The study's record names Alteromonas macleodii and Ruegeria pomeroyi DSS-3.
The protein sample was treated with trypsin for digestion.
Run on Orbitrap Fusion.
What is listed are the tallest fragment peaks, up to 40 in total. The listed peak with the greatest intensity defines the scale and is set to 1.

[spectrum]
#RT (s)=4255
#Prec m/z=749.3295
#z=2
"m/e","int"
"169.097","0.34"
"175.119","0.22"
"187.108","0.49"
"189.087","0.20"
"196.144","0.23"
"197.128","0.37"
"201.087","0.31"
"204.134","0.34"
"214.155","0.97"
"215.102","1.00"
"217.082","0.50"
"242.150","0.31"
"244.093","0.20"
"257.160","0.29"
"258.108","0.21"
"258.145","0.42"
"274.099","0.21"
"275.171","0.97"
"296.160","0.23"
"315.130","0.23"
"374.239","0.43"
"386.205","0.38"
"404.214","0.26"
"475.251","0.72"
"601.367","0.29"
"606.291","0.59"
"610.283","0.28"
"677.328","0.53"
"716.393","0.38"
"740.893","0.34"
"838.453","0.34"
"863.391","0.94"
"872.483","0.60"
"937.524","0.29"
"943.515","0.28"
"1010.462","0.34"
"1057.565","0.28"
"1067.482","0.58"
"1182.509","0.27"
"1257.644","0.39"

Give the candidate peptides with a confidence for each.
#1 VDTDGFDAAMAEQK	near certain

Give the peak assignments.
187.108,a2
189.087,int DT-CO
201.087,int AE
215.102,b2
217.082,int DT
257.160,y2-H2O
258.108,int EQ
258.145,y2-NH3
275.171,y2
386.205,y3-H2O
404.214,y3
475.251,y4
606.291,y5
677.328,y6
863.391,y8
1010.462,y9
1067.482,y10
1182.509,y11
Likely interfering peptide: QIAENAGVDGAVVAGK, 2+, precursor 749.89. Ions: y2 204.134, b2 242.150, y4 374.239, y7 601.367, y8 716.393, y10 872.483, y11 943.515, y12 1057.565, y14 1257.644